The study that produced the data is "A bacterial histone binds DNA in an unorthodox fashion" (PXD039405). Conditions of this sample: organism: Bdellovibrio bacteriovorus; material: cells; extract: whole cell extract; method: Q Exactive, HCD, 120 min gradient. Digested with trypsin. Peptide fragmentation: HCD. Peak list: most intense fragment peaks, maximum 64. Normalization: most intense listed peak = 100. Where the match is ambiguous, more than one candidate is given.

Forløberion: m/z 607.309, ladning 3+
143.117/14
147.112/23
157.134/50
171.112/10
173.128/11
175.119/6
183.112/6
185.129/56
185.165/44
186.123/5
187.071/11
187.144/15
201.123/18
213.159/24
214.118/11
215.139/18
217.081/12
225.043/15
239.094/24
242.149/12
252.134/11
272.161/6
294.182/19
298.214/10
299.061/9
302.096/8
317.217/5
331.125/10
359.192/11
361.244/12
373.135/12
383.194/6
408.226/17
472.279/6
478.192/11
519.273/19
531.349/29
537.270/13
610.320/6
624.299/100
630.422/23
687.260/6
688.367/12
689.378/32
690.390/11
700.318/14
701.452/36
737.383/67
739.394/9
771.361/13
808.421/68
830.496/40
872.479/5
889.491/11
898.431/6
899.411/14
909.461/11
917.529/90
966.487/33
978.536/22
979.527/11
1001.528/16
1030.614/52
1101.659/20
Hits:
1. IVN[Deamidated]AADDAAGLAISENFK, probability 90%
Modified residues: deamidation on N3; Formula: C79H126N20O29; Intensity explained: 37%; Backbone bonds with an ion: 12 of 17; Neutral mass: 1818.905 Da
Ion assignments: 147.112 [y1] | 185.165 [a2] | 213.159 [b2] | 242.149 [AGL internal] | 272.161 [AIS internal] | 294.182 [y2] | 298.214 [LAI internal] | 331.125 [SEN internal] | 373.135 [N[Deamidated]AAD internal] | 408.226 [y3] | 478.192 [SENF internal] | 537.270 [y4] | 624.299 [y5] | 700.318 [b7] | 737.383 [y6] | 771.361 [b8] | 808.421 [y7] | 899.411 [b10] | 978.536 [y9]